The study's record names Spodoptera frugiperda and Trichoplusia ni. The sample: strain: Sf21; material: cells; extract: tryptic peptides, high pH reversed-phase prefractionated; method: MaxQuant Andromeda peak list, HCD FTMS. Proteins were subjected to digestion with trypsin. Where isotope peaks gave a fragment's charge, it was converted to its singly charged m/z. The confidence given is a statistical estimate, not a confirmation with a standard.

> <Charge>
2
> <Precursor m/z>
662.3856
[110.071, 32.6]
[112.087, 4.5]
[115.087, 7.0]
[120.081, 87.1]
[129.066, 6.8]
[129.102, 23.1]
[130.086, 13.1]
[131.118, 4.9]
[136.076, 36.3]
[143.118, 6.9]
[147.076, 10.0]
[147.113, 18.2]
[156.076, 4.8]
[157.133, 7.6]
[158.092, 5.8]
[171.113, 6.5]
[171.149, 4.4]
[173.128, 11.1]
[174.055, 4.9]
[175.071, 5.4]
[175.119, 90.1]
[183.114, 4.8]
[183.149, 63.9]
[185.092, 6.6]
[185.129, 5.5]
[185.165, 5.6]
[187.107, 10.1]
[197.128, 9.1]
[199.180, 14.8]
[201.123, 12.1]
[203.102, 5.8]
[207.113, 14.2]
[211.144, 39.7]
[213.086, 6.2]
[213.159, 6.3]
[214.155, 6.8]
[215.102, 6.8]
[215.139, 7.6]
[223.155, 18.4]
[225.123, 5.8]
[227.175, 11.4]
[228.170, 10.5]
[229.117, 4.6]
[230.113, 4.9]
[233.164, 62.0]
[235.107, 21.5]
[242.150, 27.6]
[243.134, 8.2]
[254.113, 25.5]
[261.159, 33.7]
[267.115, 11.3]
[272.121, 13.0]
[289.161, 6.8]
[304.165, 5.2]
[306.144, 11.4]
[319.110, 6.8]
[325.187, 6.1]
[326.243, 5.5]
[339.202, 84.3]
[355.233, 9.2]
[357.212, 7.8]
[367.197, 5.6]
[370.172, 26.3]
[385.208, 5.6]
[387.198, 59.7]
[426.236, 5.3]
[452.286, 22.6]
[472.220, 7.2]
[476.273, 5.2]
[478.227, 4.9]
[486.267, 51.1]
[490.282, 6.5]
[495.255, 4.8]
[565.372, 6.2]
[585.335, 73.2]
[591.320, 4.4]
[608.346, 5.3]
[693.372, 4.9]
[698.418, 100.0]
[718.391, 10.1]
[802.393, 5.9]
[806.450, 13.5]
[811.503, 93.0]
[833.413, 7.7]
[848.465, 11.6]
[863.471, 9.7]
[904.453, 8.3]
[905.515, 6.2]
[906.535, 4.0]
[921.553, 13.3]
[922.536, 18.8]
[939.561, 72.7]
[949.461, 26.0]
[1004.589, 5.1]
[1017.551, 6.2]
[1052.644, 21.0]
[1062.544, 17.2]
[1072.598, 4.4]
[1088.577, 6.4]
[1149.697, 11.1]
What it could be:
* SSPLQLLVVPDR (confident, 99%)
Calculated monoisotopic mass: 1322.7558 Da
Precursor mass error: +0.6 ppm
Matched intensity: 48%
Backbone bonds with an ion: 9 of 11
Precursor neutral mass: 1322.757 Da
Order not fixed by the main ion series: P10-D11
Peaks accounted for: y6+ 698.418; y7+ 811.503; y1+ 175.119; PLQ internal 339.202; y5+ 585.335; y8+ 939.561; y3+ 387.198; y4+ 486.267; y3-NH3+ 370.172; b3-H2O+ 254.113; PLQL internal 452.286; y9+ 1052.644; y8-NH3+ 922.536; y8-H2O+ 921.553; b3+ 272.121; y10+ 1149.697; a2+ 147.076; LQL internal 355.233; a4+ 357.212; PLQLL internal 565.372; y1-NH3+ 158.092; b4+ 385.208; b4-H2O+ 367.197; LLV internal 326.243; b2+ 175.071; b6-H2O+ 608.346; SPLQ internal 426.236; b5-H2O+ 495.255; immonium R-NH3 112.087